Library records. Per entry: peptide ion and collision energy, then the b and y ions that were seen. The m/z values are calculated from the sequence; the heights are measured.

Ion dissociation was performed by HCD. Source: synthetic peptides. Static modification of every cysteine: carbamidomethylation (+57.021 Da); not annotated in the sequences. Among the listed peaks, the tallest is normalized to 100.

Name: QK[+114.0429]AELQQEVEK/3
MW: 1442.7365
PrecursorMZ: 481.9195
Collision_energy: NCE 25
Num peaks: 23
147.113 14 y1
276.155 16 y2
286.145 3 b4++
316.666 5 y5++
342.687 17 b5++
371.204 5 b2
375.224 21 y3
380.695 8 y6++
406.717 13 b6++
437.237 6 y7++
442.241 4 b3
470.746 4 b7++
504.266 39 y4
535.267 5 b8++
571.283 22 b4
584.801 1 b9++
632.325 100 y5
649.323 8 b10++
658.346 3 y10++
684.367 23 b5
760.384 28 y6
812.426 6 b6
873.468 5 y7

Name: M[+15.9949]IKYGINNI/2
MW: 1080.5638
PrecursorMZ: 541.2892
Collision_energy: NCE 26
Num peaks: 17
132.102 19 y1
246.145 52 y2
261.127 34 b2
360.188 21 y3
361.699 2 b6++
389.222 11 b3
418.720 32 b7++
473.272 2 y4
475.742 73 b8++
530.293 1 y5
552.285 16 b4
609.307 11 b5
693.357 8 y6
722.391 66 b6
821.452 42 y7
836.433 100 b7
950.476 52 b8

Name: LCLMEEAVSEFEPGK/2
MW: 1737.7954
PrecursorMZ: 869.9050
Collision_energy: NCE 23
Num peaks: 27
147.113 4 y1
204.134 5 y2
274.122 57 b2
301.187 100 y3
387.206 47 b3
430.230 18 y4
518.247 11 b4
577.298 13 y5
647.289 13 b5
706.341 14 y6
733.348 4 y13++
776.332 14 b6
793.373 61 y7
813.363 9 y14++
847.369 19 b7
892.441 32 y8
946.437 26 b8
963.478 36 y9
1033.469 5 b9
1092.521 48 y10
1162.512 4 b10
1221.563 45 y11
1309.580 8 b11
1352.604 44 y12
1438.623 24 b12
1465.688 45 y13
1592.697 1 b14

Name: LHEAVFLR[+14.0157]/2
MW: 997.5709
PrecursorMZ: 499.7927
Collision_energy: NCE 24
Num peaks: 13
189.135 4 y1
251.150 77 b2
302.219 2 y2
380.193 21 b3
443.251 100 y7++
449.287 8 y3
451.230 5 b4
548.355 8 y4
550.298 4 b5
619.393 24 y5
697.367 1 b6
748.435 73 y6
885.494 1 y7

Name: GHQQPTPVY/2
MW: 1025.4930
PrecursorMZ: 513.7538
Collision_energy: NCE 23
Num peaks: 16
182.081 86 y1
195.088 3 b2
281.150 4 y2
323.146 5 b3
325.156 11 b6++
373.683 72 b7++
378.202 86 y3
423.217 68 b8++
451.205 29 b4
479.250 3 y4
548.258 4 b5
576.303 11 y5
649.305 95 b6
704.361 2 y6
746.358 1 b7
845.426 100 b8

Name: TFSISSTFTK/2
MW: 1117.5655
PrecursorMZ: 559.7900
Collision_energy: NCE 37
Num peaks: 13
147.113 16 y1
248.160 41 y2
249.123 67 b2
336.155 19 b3
395.229 40 y3
496.277 20 y4
583.309 25 y5
623.304 1 b6
670.341 85 y6
724.351 2 b7
783.425 26 y7
870.457 100 y8
1017.525 4 y9

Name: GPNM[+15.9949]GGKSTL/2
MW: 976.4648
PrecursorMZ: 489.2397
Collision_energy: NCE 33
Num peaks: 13
132.102 72 y1
155.081 53 b2
233.150 45 y2
269.124 17 b3
416.160 34 b4
460.729 68 y9++
505.298 19 y5
530.203 17 b6
562.320 100 y6
658.298 23 b7
709.355 45 y7
823.398 59 y8
846.377 25 b9

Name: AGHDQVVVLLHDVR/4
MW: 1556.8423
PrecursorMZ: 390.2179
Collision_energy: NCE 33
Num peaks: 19
129.066 2 b2
175.119 14 y1
255.109 2 b5++
263.640 55 y4++
266.125 13 b3
274.187 100 y2
320.182 31 y5++
376.724 23 y6++
381.152 27 b4
389.214 21 y3
426.259 16 y7++
475.793 4 y8++
509.210 31 b5
526.273 42 y4
608.279 17 b6
639.357 40 y5
707.347 1 b7
752.441 25 y6
851.510 5 y7

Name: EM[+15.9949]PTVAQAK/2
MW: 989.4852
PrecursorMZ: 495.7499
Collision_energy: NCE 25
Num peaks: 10
147.113 1 y1
218.150 3 y2
277.085 26 b2
346.208 2 y3
357.711 59 y7++
417.246 18 y4
431.229 4 y8++
516.314 7 y5
617.362 4 y6
714.414 100 y7

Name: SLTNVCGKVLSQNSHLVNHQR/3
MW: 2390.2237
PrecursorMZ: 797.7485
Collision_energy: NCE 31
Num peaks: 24
175.119 36 y1
201.123 64 b2
302.171 18 b3
303.178 18 y2
440.236 18 y3
452.249 18 y7++
480.253 18 b9++
515.282 27 b5
554.279 55 y4
653.348 55 y5
660.332 27 y11++
716.874 27 y12++
766.408 100 y13++
830.456 18 y14++
858.966 45 y15++
903.491 27 y7
938.982 73 y16++
988.516 27 y17++
990.523 27 y8
1045.537 18 y18++
1096.061 18 y19++
1104.566 18 y9
1319.656 27 y11
1432.740 18 y12

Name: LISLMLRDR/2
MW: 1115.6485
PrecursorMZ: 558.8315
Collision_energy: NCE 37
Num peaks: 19
175.119 60 y1
227.175 21 b2
280.169 2 y4++
290.146 7 y2
314.207 13 b3
345.689 2 y5++
402.231 4 y6++
427.292 2 b4
445.747 23 y7++
446.247 10 y3
502.289 21 y8++
558.332 11 b5
559.331 100 y4
690.372 5 y5
803.456 3 y6
827.517 3 b7
890.488 22 y7
942.544 22 b8
1003.572 3 y8

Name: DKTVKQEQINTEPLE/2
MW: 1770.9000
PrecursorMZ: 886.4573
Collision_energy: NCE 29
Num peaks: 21
148.060 2 y1
244.129 5 b2
261.145 17 y2
345.177 2 b3
358.197 100 y3
444.245 4 b4
487.240 4 y4
572.340 3 b5
592.817 1 b10++
643.341 2 b11++
700.399 3 b6
702.330 2 y6
707.862 7 b12++
756.389 5 b13++
812.931 6 b14++
829.441 6 b7
957.500 6 b8
1070.584 12 b9
1184.627 5 b10
1285.675 3 b11
1414.717 17 b12

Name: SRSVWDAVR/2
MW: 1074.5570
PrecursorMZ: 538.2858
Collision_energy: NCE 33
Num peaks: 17
175.119 74 y1
244.140 12 b2
274.187 7 y2
331.172 3 b3
345.224 100 y3
366.177 4 b6++
401.696 5 b7++
430.241 4 b4
460.251 10 y4
494.770 3 y8++
616.320 5 b5
646.331 25 y5
731.347 91 b6
745.399 12 y6
802.384 32 b7
832.431 40 y7
901.453 19 b8

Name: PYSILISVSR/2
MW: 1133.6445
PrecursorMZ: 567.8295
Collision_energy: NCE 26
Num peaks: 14
175.119 2 y1
261.123 37 b2
262.151 2 y2
348.155 23 b3
361.219 4 y3
448.251 26 y4
461.239 12 b4
561.336 40 y5
574.324 16 b5
674.420 51 y6
687.408 6 b6
787.504 20 y7
874.536 100 y8
1037.599 24 y9